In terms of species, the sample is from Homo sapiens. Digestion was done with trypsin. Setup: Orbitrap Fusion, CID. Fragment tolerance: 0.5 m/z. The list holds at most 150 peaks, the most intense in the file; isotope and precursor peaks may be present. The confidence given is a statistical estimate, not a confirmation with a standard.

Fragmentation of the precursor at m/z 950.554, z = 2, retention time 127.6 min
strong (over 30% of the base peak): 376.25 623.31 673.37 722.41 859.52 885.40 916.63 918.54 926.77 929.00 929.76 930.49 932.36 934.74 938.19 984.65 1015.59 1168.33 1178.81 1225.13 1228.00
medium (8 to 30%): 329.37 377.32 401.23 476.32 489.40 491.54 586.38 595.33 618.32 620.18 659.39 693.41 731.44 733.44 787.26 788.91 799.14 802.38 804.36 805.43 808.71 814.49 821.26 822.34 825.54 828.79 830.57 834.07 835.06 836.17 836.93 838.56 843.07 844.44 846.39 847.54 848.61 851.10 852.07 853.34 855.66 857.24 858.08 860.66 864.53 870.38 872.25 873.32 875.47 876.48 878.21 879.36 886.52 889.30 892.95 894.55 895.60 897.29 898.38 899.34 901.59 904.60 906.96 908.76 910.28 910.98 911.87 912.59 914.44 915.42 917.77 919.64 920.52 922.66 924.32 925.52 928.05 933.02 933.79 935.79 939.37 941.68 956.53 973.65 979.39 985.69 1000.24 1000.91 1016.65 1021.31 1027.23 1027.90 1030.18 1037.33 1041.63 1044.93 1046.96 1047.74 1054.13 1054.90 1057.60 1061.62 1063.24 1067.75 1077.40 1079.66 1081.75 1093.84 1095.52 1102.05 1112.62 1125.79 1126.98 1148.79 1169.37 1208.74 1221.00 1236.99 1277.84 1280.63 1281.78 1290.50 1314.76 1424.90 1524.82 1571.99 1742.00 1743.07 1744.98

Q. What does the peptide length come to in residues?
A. The peptide is 13 residues long.

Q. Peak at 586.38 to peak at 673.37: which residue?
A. Spacing 86.99 -> serine (S), residue mass 87.03.

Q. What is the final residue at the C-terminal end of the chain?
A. Lysine, written K.

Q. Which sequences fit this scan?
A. (+229.16)-VFFVYVGGESPLK(+229.16), probability 99%

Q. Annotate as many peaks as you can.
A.
ion	m/z
b1	329.37
y1	376.25
y1 iso1	377.32
b2	476.32
y2	489.40
y3	586.38
a3	595.33
b3	623.31
y4	673.37
b4	722.41
y5	802.38
y6	859.52
y6 iso1	860.66
b5	885.40
b5 iso1	886.52
y7	916.63
y7 iso1	917.77
precursor-H2O^2+	941.68
b6	984.65
b6 iso1	985.69
y8	1015.59
y8 iso1	1016.65
b7	1041.63
y9	1178.81
y10	1277.84
b10	1314.76
y11	1424.90
b12	1524.82
y12	1571.99

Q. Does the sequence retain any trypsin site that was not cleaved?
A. Count: 0.

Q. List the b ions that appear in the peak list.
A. b1, b2, b3, b4, b5, b6, b7, b10 and b12.

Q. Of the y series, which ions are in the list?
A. y1, y2, y3, y4, y5, y6, y7, y8, y9, y10, y11 and y12.